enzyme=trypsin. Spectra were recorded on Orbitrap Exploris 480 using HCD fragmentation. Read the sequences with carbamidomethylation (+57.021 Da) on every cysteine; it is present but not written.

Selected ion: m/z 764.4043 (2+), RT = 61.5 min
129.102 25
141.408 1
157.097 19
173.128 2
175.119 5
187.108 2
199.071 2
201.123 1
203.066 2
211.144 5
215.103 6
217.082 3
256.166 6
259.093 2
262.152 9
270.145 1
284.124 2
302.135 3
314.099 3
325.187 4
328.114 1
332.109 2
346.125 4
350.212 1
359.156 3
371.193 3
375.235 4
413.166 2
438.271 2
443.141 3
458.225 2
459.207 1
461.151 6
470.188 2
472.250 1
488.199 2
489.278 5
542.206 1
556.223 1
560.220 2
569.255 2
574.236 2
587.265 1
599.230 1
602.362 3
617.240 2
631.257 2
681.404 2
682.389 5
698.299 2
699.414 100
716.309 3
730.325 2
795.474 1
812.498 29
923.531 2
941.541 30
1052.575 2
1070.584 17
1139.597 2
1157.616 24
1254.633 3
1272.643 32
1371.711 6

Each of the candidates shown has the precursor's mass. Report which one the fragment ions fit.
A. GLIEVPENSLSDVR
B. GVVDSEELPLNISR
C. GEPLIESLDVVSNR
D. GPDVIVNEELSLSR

GVVDSEELPLNISR, listed as B.

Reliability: 99%
What each peak is:
129.10 → a2
157.10 → b2
173.13 → int. IS-CO
175.12 → y1
187.11 → int. VD-CO
199.07 → int. SE-H2O
201.12 → int. IS
203.07 → int. DS
211.14 → int. LP
215.10 → int. VD
217.08 → int. SE
256.17 → b3
259.09 → int. EE
262.15 → y2
284.12 → int. VDS-H2O
302.14 → int. VDS
314.10 → int. DSE-H2O
325.19 → int. PLN
328.11 → int. SEE-H2O
332.11 → int. DSE
346.13 → int. SEE
371.19 → b4
375.24 → y3
438.27 → int. LPLN
458.23 → b5
459.21 → int. SEEL
461.15 → int. DSEE
472.25 → y4-NH3
489.28 → y4
569.26 → b6-H2O
587.27 → b6
602.36 → y5
681.40 → y6-H2O
682.39 → y6-NH3
698.30 → b7-H2O
699.41 → y6
716.31 → b7
795.47 → y7-NH3
812.50 → y7
923.53 → y8-H2O
941.54 → y8
1052.58 → y9-H2O
1070.58 → y9
1139.60 → y10-H2O
1157.62 → y10
1254.63 → y11-H2O
1272.64 → y11
1371.71 → y12